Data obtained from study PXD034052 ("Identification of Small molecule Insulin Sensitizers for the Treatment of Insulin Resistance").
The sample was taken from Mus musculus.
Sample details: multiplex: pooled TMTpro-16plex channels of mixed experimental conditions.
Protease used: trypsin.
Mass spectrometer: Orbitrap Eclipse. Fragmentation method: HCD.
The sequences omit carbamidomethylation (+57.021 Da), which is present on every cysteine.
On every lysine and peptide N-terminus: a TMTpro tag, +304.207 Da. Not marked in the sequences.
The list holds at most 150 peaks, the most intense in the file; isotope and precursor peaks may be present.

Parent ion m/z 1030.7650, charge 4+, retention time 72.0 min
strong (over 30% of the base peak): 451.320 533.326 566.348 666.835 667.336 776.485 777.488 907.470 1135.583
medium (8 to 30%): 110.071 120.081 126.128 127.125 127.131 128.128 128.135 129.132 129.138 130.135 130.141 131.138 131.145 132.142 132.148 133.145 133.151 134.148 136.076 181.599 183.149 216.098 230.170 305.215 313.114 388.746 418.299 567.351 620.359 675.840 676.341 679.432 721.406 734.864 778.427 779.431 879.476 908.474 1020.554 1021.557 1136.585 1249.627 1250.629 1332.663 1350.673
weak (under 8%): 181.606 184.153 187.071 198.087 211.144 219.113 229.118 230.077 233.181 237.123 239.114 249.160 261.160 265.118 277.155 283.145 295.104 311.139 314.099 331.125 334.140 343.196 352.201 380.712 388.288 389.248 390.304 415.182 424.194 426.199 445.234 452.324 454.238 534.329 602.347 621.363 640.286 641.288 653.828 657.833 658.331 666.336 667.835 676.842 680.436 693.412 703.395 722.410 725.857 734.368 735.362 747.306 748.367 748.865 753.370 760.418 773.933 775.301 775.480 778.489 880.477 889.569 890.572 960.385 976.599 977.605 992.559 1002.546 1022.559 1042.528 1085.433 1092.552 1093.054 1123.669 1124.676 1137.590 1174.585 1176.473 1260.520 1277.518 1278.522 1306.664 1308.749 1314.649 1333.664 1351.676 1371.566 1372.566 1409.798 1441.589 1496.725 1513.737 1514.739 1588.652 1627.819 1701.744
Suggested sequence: LDSTGELDNTYIFYTSDNGYHTGQFSLPIDK
Confidence in the match: 0.99
Protein match: N-acetylglucosamine-6-sulfatase (Gns, Q8BFR4) | Measured neutral mass: 4119.031 Da | Residues whose order the peaks leave open: I12-Y14, T15-Y20, G23-Q24
Peak labels: 110.071 immonium H | 120.081 immonium F | 126.128 reporter | 127.125 reporter | 127.131 reporter | 128.128 reporter | 128.135 reporter | 129.132 reporter | 129.138 reporter | 130.135 reporter | 130.141 reporter | 131.138 reporter | 131.145 reporter | 132.142 reporter | 132.148 reporter | 133.145 reporter | 133.151 reporter | 134.148 reporter | 136.076 immonium Y | 183.149 int LP-CO | 184.153 int LP-CO M+1 | 187.071 int GE | 198.087 int NT-H2O | 211.144 int LP | 216.098 int NT | 229.118 int LD | 230.077 int DN | 237.123 int TY-CO | 239.114 int HT | 249.160 int YI-CO | 261.160 int IF | 265.118 int TY | 277.155 int YI | 283.145 int FY-CO | 305.215 intact tag | 311.139 int FY | 313.114 int DNT-H2O | 331.125 int DNT | 388.746 y(4)^2+ | 389.248 y(4)^2+ M+1 | 390.304 a(1) | 415.182 int GELD | 418.299 b(1) | 424.194 int HTGQ | 451.320 y(1) | 452.324 y(1) M+1 | 533.326 b(2) | 534.329 b(2) M+1 | 566.348 y(2) | 567.351 y(2) M+1 | 602.347 b(3)-H2O | 620.359 b(3) | 621.363 b(3) M+1 | 679.432 y(3) | 680.436 y(3) M+1 | 693.412 a(4) | 703.395 b(4)-H2O | 721.406 b(4) | 722.410 b(4) M+1 | 760.418 b(5)-H2O | 773.933 y(11)^2+ | 776.485 y(4) | 777.488 y(4) M+1 | 778.427 b(5) | 778.489 y(4) M+2 | 779.431 b(5) M+1 | 879.476 a(6) | 880.477 a(6) M+1 | 889.569 y(5) | 890.572 y(5) M+1 | 907.470 b(6) | 908.474 b(6) M+1 | 976.599 y(6) | 977.605 y(6) M+1 | 992.559 a(7) | 1002.546 b(7)-H2O | 1020.554 b(7) | 1021.557 b(7) M+1 | 1022.559 b(7) M+2 | 1092.552 y(17)^2+ | 1093.054 y(17)^2+ M+1 | 1123.669 y(7) | 1124.676 y(7) M+1 | 1135.583 b(8) | 1136.585 b(8) M+1 | 1137.590 b(8) M+2 | 1249.627 b(9) | 1250.629 b(9) M+1 | 1308.749 y(9) | 1332.663 b(10)-H2O | 1333.664 b(10)-H2O M+1 | 1350.673 b(10) | 1351.676 b(10) M+1 | 1409.798 y(10) | 1513.737 b(11) | 1514.739 b(11) M+1